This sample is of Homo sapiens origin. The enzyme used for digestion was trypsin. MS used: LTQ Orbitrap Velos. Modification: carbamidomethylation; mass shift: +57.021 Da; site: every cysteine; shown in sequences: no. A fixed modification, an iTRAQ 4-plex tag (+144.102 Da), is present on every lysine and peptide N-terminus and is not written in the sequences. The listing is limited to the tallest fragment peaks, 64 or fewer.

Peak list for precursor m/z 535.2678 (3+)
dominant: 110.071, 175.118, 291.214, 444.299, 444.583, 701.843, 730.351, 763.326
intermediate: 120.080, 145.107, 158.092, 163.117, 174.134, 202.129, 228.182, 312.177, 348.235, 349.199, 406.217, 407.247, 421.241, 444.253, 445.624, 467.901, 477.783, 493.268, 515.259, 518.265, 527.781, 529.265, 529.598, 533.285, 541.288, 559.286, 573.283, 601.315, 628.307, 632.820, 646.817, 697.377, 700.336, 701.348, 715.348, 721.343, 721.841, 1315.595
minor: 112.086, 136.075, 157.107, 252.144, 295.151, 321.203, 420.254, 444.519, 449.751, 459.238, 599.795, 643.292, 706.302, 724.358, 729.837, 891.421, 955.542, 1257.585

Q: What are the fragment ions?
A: 110.071: immonium H, 112.086: immonium R-NH3, 120.080: immonium F, 136.075: immonium Y, 145.107: whole tag, 157.107: y1-H2O, 158.092: y1-NH3, 174.134: a1, 175.118: y1, 202.129: b1, 295.151: y2-NH3, 312.177: y2, 321.203: a2, 349.199: b2, 406.217: b3, 421.241: b5++, 449.751: b6++, 459.238: y3, 493.268: b7++, 518.265: y7++, 529.265: prec-H2O+++, 529.598: prec-NH3+++, 573.283: b8++, 599.795: y8++, 628.307: y9++, 646.817: b9++, 701.843: y10++, 706.302: y5, 715.348: b10++, 763.326: y6

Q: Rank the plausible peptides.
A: GFGYKGSCFHR
Chance of being right: 0.99

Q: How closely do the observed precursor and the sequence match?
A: The calculated value is m/z 535.2729, and the resulting error is -9.5 ppm.

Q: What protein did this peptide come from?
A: Peptidyl-prolyl cis-trans isomerase A (PPIA, P62937), residues 45 to 55.

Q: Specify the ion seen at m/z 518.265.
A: m/z 518.265: y7++, the last 7 residues (KGSCFHR), charge 2+.